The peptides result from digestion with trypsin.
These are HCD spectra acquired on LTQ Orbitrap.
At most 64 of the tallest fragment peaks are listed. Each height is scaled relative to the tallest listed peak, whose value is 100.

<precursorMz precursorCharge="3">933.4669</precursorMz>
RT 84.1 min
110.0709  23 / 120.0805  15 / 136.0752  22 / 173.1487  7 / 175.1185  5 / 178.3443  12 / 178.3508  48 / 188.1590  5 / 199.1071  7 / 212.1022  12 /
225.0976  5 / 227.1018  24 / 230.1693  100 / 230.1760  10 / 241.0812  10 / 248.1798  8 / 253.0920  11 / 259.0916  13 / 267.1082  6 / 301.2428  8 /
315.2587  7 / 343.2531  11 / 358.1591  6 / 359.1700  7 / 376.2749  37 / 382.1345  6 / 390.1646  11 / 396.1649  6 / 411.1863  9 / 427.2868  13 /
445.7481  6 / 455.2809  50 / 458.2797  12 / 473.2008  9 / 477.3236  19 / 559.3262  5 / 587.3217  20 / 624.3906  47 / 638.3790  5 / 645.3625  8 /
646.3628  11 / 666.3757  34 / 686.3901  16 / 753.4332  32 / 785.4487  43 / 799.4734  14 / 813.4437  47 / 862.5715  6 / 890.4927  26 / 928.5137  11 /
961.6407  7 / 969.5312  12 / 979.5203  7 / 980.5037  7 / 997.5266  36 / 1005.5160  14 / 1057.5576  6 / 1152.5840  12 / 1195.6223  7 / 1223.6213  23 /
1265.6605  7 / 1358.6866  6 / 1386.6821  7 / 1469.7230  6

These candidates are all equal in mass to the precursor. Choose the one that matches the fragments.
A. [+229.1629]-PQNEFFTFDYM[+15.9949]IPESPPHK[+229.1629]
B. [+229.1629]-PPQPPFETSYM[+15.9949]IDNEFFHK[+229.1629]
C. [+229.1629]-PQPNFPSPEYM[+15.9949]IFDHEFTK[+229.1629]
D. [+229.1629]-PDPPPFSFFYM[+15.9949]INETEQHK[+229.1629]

Option C. How many b and y ions does each candidate match? 2 for A, 1 for B, 15 for C and 1 for D.

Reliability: 0.99
Matched peaks: 110.0709 immonium H | 120.0805 immonium F | 136.0752 immonium Y | 199.1071 int. PE-CO | 212.1022 int. PN | 225.0976 int. DH-CO | 227.1018 int. PE | 230.1693 whole tag | 253.0920 int. DH | 267.1082 int. HE | 359.1700 int. PNF | 376.2749 y1 | 382.1345 int. DHE | 390.1646 int. PEY | 411.1863 int. PSPE | 427.2868 a2 | 445.7481 y5++ | 455.2809 b2 | 477.3236 y2 | 624.3906 y3 | 638.3790 a4 | 666.3757 b4 | 753.4332 y4 | 785.4487 a5 | 813.4437 b5 | 890.4927 y5 | 969.5312 a7 | 979.5203 b7-H2O | 980.5037 b7-NH3 | 997.5266 b7 | 1005.5160 y6 | 1152.5840 y7 | 1195.6223 a9 | 1223.6213 b9 | 1265.6605 y8 | 1358.6866 a10 | 1386.6821 b10 | 1469.7230 b11-CH4SO